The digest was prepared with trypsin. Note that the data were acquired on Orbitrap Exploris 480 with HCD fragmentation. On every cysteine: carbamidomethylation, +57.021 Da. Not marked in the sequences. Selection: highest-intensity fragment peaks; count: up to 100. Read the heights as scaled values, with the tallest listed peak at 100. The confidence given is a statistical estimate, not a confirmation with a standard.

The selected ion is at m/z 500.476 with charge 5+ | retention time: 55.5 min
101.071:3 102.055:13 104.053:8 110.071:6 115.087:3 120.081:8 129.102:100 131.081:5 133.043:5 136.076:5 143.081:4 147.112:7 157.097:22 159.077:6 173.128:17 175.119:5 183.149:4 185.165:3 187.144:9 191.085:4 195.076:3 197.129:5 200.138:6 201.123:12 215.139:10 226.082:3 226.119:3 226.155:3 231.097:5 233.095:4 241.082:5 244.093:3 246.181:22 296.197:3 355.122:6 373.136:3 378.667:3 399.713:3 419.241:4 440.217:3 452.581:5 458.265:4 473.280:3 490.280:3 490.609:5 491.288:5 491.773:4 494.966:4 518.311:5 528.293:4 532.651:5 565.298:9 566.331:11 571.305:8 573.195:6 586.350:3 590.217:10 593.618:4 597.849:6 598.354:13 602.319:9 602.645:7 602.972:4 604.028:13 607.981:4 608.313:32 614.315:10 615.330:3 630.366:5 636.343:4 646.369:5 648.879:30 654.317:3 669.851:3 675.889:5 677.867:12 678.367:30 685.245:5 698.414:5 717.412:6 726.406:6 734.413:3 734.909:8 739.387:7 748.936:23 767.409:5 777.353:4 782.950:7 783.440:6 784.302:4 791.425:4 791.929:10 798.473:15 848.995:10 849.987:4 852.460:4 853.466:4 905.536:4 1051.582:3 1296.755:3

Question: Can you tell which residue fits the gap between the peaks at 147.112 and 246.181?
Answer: A residue mass of 99.068, that of valine (V), matches the observed gap of 99.069.

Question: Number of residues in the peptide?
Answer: The peptide has 23 residues.

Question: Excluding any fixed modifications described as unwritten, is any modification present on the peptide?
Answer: The answer is no.

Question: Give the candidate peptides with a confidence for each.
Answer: ASMENGVLTVTVPKEEVKKPDVK - confident

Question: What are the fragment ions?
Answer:
- 129.102: y1-H2O
- 648.879: y11++
- 748.936: y13++
- 246.181: y2
- 798.473: y14++
- 102.055: imm(E)
- 604.028: y16+++
- 566.331: y15+++
- 848.995: y15++
- 590.217: b6
- 104.053: imm(M)
- 147.112: y1
- 159.077: b2
- 573.195: b6-NH3
- 131.081: a2
- 532.651: y14+++
- 698.414: y12++
- 458.265: y4
- 905.536: y16++
- 1296.755: y11
- 586.350: y5

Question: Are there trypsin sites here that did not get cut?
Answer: The missed-cleavage count is 2, with no cut after K14 and K18.

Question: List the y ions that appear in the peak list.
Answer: y1, y2, y4, y5, y11, y12, y13, y14, y15 and y16.

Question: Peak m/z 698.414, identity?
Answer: Ion y12++ is the peak at m/z 698.414: the last 12 residues (VPKEEVKKPDVK), charge 2+.

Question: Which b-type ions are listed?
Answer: b2 and b6.